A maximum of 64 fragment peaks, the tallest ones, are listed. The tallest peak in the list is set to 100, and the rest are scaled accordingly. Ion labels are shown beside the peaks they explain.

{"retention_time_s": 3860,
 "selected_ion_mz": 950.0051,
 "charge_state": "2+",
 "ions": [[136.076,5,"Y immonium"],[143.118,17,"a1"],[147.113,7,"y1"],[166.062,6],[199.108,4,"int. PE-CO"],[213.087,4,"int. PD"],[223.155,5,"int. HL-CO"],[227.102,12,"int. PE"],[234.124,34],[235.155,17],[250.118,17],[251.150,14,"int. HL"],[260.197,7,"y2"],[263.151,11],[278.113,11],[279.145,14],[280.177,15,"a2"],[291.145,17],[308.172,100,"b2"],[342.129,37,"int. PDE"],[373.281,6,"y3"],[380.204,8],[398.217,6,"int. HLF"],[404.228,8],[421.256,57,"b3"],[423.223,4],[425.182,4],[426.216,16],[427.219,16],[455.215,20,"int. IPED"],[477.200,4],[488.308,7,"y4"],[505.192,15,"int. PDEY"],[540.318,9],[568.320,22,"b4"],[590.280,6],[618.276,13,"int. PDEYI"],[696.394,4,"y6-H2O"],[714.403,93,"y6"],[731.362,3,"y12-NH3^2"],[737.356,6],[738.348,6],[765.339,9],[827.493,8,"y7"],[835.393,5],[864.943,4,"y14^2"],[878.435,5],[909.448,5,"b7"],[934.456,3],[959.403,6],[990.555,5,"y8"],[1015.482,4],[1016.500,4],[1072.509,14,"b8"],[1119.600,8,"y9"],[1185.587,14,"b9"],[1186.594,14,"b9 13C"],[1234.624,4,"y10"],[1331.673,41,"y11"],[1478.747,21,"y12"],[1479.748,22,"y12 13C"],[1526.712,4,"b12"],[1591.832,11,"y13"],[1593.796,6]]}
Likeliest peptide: [+57.0215]-LHLFPDEYIPEDILK (fair, 80%); or LH[+57.0215]LFPDEYIPEDILK (speculative, 5%)
The fragments leave the site open.
Source protein: Large ribosomal subunit protein uL13m (MRPL13, Q9BYD1)
Residues: 125-139
Organism: Homo sapiens

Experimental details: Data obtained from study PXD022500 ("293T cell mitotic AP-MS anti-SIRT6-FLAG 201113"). Organism(s): Homo sapiens. Recorded for this sample: strain: HEK293T; material: cells; treatment: paclitaxel (mitotic arrest); time: mitosis; medium: DMEM with 10% fetal bovine serum; extract: anti-FLAG immunoprecipitation, in-gel digest. Proteins were digested with trypsin. Acquisition details: instrument Q Exactive HF, fragmentation HCD.